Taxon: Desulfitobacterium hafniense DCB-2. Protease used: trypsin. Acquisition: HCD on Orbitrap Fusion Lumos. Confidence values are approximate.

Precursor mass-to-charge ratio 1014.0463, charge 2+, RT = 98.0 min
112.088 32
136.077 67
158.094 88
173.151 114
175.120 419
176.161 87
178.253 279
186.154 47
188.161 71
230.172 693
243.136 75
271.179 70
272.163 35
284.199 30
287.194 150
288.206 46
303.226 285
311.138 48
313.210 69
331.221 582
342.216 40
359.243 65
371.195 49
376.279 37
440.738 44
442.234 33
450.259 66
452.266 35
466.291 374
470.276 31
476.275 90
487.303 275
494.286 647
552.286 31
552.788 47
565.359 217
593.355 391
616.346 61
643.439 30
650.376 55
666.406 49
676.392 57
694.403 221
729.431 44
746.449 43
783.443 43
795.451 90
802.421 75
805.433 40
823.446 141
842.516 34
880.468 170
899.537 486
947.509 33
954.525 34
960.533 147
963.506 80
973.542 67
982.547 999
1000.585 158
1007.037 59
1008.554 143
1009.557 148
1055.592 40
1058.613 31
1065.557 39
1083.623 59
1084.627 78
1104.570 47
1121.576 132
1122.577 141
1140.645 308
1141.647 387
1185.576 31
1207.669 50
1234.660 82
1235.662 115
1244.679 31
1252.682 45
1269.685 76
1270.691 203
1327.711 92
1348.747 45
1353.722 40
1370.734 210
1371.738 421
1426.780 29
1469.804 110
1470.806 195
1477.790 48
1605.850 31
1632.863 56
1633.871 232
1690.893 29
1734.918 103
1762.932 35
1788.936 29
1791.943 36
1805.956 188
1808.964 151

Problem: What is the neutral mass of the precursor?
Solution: Evaluating 2 × (m/z − 1.00728) gives 2026.078 Da.

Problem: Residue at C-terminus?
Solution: Arginine, R.

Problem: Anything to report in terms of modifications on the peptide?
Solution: Yes. Present: a TMT 6/10/11-plex tag on the N-terminus and oxidation on M7.

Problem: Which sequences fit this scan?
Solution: (tmt)-TYVTEGM(ox)TGLLEQALR
How sure: secure, 99%
Close rivals: none

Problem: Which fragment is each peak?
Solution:
230.172 → cleaved tag
494.286 → b2
331.221 → b1
899.537 → y8
175.120 → y1
593.355 → b3
1141.647 → y11-CH4SO isotope
466.291 → a2
1140.645 → y11-CH4SO
303.226 → a1
487.303 → y4
694.403 → b4
565.359 → a3
1370.734 → y13-CH4SO
1470.806 → y14-CH4SO isotope
880.468 → b6
1000.585 → y9
823.446 → b5
1122.577 → b9-CH4SO isotope
1121.576 → b9-CH4SO
1235.662 → b10-CH4SO isotope
1469.804 → y14-CH4SO
476.275 → b2-H2O
795.451 → a5
158.094 → y1-NH3
1234.660 → b10-CH4SO
963.506 → b7-CH4SO
1084.627 → y10-CH4SO isotope
1269.685 → y12-CH4SO
271.179 → y2-NH3
136.077 → Y immonium
359.243 → y3
616.346 → y5
1083.623 → y10-CH4SO
676.392 → b4-H2O
1632.863 → y15-CH4SO
666.406 → a4
371.195 → int. LEQ
288.206 → y2
729.431 → y6
342.216 → y3-NH3
805.433 → b5-H2O
272.163 → int. TGL
842.516 → y7
442.234 → int. LEQA
112.088 → R-NH3 immonium
1185.576 → b9
470.276 → y4-NH3
284.199 → int. GLL

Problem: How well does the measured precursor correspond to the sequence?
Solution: We calculate m/z 1014.0377, so the error is +8.5 ppm.

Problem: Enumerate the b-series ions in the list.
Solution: b1, b2, b3, b4, b5, b6 and b9.

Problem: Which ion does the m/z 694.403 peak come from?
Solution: At m/z 694.403 the ion is b4, which denotes the first 4 residues (TYVT), charge 1+.